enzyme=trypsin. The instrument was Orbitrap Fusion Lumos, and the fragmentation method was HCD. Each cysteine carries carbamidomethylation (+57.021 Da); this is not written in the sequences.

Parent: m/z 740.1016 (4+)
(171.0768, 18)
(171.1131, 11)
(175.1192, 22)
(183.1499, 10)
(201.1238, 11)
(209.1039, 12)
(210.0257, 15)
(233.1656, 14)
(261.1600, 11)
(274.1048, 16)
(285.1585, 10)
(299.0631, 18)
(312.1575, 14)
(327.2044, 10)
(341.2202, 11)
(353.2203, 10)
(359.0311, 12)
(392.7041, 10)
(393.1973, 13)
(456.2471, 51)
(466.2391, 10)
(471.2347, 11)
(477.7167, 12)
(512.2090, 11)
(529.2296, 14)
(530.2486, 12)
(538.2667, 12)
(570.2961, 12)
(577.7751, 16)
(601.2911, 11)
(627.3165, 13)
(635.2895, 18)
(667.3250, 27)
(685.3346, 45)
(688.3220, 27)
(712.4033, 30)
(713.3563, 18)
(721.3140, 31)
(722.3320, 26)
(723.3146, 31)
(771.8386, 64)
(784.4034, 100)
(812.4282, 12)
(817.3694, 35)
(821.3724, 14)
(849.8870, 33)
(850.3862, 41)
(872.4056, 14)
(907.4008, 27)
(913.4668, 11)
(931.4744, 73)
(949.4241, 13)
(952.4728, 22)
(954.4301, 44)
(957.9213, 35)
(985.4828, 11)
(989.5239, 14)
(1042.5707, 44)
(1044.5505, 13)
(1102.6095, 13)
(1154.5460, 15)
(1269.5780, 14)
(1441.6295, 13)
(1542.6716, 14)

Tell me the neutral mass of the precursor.
Applying (m/z − 1.00728) × 4 yields 2956.377 Da.

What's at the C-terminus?
That is arginine (R).

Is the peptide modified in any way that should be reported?
No, there is none to report.

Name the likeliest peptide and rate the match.
1. HAELSFVFLTDGVTGNDSLHESAHSMR - near certain

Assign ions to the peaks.
y1	175.1192
internal LS	201.1238
b2	209.1039
internal FL-CO	233.1656
internal FL	261.1600
internal TDG	274.1048
b7^2+	392.7041
y3	393.1973
b8^2+	466.2391
y8^2+	477.7167
y4	530.2486
b5	538.2667
y10^2+	577.7751
y5	601.2911
y11^2+	635.2895
b6-H2O	667.3250
b6	685.3346
y6	688.3220
b7	784.4034
y7	817.3694
b8-H2O	913.4668
b8	931.4744
y8	954.4301
b9	1044.5505
y10	1154.5460
y11	1269.5780